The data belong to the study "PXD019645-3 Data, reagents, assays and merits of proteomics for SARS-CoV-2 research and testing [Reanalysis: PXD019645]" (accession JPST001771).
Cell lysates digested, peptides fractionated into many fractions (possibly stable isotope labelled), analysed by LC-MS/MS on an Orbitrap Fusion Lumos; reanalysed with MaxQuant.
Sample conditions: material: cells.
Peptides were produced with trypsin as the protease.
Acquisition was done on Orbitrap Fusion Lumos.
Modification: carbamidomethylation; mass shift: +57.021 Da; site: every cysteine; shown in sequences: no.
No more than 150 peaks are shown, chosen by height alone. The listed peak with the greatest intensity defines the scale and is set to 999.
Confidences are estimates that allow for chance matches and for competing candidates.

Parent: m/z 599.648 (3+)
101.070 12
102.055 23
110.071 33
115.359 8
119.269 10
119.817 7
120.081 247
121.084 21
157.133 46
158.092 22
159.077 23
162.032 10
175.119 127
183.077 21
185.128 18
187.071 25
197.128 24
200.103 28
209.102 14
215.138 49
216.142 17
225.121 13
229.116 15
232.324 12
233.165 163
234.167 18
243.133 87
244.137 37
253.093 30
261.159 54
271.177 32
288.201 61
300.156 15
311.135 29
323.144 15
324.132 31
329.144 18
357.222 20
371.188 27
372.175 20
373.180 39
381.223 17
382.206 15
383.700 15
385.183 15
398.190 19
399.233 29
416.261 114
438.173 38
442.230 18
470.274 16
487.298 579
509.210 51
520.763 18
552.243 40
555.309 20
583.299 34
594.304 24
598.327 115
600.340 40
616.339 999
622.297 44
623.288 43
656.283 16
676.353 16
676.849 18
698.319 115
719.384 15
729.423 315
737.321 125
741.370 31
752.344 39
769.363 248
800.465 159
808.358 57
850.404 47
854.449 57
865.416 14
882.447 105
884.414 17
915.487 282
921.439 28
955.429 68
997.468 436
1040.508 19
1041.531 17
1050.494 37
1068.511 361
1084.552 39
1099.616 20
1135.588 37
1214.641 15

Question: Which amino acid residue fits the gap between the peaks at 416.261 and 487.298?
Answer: The spacing comes out at 71.037. That corresponds to alanine (A), residue mass 71.037.

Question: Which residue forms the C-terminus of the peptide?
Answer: It is arginine (R).

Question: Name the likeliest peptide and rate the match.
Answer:
  FLNAHDAIDALEAQLR: 0.99

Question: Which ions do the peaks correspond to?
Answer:
101.070  Q immonium
102.055  E immonium
110.071  H immonium
120.081  F immonium
121.084  F immonium isotope
157.133  internal AI-CO
158.092  y1-NH3
159.077  internal DA-CO
175.119  y1
185.128  internal AI
187.071  internal DA
200.103  internal AQ
209.102  internal AH
215.138  internal LE-CO
216.142  internal LE-CO isotope
225.121  internal LE-H2O
229.116  internal ID
233.165  a2
234.167  a2 isotope
243.133  internal LE
244.137  internal LE isotope
253.093  internal HD
261.159  b2
271.177  y2-NH3
288.201  y2
300.156  y5-NH3++
311.135  internal EAQ-H2O
323.144  internal NAH
324.132  internal AHD
329.144  internal EAQ
385.183  b7++
399.233  y3-NH3
416.261  y3
438.173  internal NAHD
442.230  internal LEAQ
470.274  y4-NH3
487.298  y4
583.299  b5
616.339  y5
676.353  y12++
676.849  y12++ isotope
698.319  b6
729.423  y6
741.370  a7
752.344  b7-NH3
769.363  b7
800.465  y7
854.449  a8
865.416  b8-NH3
882.447  b8
915.487  y8
997.468  b9
1050.494  b10-H2O
1068.511  b10
1099.616  y10
1214.641  y11